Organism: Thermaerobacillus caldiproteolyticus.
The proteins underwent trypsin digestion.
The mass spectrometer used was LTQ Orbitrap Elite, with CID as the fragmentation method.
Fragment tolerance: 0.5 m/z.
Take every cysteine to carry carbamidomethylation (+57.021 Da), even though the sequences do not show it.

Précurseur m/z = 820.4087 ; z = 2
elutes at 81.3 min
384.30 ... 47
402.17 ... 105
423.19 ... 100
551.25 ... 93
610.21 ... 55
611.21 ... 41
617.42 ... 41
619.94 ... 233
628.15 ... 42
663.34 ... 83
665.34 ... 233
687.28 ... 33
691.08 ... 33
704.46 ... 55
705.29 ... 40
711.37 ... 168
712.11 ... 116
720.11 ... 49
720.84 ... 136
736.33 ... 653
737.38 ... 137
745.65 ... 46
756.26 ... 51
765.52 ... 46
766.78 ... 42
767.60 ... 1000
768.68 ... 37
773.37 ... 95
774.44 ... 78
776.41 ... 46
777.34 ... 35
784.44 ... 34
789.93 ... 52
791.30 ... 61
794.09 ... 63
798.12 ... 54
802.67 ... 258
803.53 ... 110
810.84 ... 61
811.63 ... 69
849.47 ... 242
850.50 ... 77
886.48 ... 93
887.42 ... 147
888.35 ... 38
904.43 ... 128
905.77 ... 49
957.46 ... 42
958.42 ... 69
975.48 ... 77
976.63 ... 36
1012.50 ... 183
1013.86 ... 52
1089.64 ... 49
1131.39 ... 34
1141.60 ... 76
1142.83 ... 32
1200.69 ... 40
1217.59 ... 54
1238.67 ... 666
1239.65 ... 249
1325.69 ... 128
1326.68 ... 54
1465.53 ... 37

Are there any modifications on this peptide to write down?
No, none.

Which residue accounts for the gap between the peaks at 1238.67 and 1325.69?
Observed difference: 87.02. Matching residue: serine (S). Residue mass: 87.03.

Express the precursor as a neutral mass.
Taking the proton mass 1.00728 off the m/z and then multiplying by 2 gives 1638.803 Da.

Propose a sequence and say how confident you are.
SLNSPEYIANQFTR (prob. 99%)

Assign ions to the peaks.
384.30 b4-H2O
402.17 b4
423.19 y3
551.25 y4
610.21 b6-H2O
619.94 y10^2+
628.15 b6
663.34 y11^2+
665.34 y5
711.37 y12-H2O^2+
720.84 y12^2+
736.33 y6
737.38 y6 iso1
773.37 b7-H2O
791.30 b7
849.47 y7
850.50 y7 iso1
886.48 b8-H2O
887.42 b8-NH3
888.35 b8-NH3 iso1
904.43 b8
957.46 b9-H2O
958.42 b9-NH3
975.48 b9
976.63 b9 iso1
1012.50 y8
1089.64 b10
1141.60 y9
1200.69 b11-NH3
1217.59 b11
1238.67 y10
1239.65 y10 iso1
1325.69 y11
1326.68 y11 iso1

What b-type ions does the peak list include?
b4, b6, b7, b8, b9, b10 and b11.

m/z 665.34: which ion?
The ion at m/z 665.34 is y5, corresponding to the last 5 residues (NQFTR), charge 1+.